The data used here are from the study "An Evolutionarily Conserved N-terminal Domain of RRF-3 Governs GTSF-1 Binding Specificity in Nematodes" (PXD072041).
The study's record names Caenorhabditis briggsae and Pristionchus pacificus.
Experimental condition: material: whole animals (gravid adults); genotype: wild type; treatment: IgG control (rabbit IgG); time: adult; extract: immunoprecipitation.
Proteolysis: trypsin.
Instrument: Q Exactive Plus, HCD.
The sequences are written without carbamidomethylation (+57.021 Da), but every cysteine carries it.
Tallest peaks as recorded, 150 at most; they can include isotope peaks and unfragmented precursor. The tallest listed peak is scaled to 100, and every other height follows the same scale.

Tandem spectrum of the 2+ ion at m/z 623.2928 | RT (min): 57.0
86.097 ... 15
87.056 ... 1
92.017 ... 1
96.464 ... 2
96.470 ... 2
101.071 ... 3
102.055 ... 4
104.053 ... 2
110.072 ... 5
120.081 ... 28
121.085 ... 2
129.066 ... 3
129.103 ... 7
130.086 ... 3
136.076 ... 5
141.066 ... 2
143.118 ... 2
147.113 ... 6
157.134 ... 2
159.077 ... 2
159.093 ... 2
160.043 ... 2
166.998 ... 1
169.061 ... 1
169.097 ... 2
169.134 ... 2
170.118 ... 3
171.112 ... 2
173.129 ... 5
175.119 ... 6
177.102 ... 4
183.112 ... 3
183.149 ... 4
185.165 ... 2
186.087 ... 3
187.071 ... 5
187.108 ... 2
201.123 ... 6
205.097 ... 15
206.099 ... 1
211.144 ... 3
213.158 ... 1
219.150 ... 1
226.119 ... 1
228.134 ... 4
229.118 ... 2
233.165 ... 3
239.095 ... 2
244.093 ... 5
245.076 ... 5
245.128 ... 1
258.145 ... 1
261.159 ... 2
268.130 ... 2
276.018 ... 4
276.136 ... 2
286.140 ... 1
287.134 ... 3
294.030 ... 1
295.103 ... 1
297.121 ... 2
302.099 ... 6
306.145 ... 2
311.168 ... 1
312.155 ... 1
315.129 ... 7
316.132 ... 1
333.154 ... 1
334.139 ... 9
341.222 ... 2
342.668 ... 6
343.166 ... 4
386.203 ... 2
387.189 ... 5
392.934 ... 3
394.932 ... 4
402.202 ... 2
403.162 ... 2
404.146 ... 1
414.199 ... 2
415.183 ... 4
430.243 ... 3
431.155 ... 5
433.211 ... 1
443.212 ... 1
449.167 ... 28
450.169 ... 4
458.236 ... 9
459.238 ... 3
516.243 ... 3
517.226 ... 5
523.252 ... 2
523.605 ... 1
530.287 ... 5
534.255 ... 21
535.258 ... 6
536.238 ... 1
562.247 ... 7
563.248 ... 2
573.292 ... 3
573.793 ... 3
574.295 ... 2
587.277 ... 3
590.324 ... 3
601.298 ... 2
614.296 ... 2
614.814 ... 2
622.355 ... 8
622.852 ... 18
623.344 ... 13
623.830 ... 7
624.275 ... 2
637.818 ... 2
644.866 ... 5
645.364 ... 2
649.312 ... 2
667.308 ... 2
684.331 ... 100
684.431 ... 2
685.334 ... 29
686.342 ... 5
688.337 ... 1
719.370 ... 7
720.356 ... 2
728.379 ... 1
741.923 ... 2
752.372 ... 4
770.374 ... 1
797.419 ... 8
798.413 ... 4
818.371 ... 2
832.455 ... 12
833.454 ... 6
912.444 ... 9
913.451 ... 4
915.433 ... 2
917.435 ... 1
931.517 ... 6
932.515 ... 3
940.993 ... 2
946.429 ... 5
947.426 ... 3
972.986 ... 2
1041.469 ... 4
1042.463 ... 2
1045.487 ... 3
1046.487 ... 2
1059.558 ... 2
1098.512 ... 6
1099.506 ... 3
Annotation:
m/z 175.119: y1
m/z 458.236: y4
m/z 587.277: y5
m/z 684.331: y6
m/z 342.668: y6^2
m/z 797.419: y7
m/z 912.444: y8
m/z 1041.469: y9
m/z 1098.512: y10
m/z 205.097: b2
m/z 334.139: b3
m/z 449.167: b4
m/z 562.247: b5
m/z 287.134: y2-NH3
m/z 667.308: y6-NH3
m/z 431.155: b4-H2O
m/z 177.102: a2
m/z 306.145: a3
m/z 534.255: a5
m/z 614.296: parent-H2O^2
m/z 159.077: internal-GE-CO
m/z 169.061: internal-GE-H2O
m/z 183.149: internal-IP-CO
m/z 187.071: internal-GE
m/z 201.123: internal-DI-CO
m/z 211.144: internal-IP
m/z 229.118: internal-DI
m/z 245.076: internal-ED
m/z 302.099: internal-GED
m/z 415.183: internal-GEDI
m/z 86.097: imm. L/I
m/z 102.055: imm. E
m/z 120.081: imm. F
m/z 121.085: imm. F 13C
m/z 206.099: b2 13C
m/z 450.169: b4 13C
m/z 459.238: y4 13C
m/z 535.258: a5 13C
m/z 563.248: b5 13C
m/z 685.334: y6 13C
m/z 686.342: y6 13C2
m/z 913.451: y8 13C
Peptide call: FGEDIPEGPER (0.99)
Elemental formula: C54H80N14O20
Calculated mass: 1244.5673 Da
Error: +3.0 ppm
Share of listed intensity explained: 54%
Bonds covered: 8 of 10
Protein match: Asparagine--tRNA ligase, cytoplasmic (WBGene00094728, A0A2A6BUY9)
Location: 416-426
Precursor neutral mass: 1244.571 Da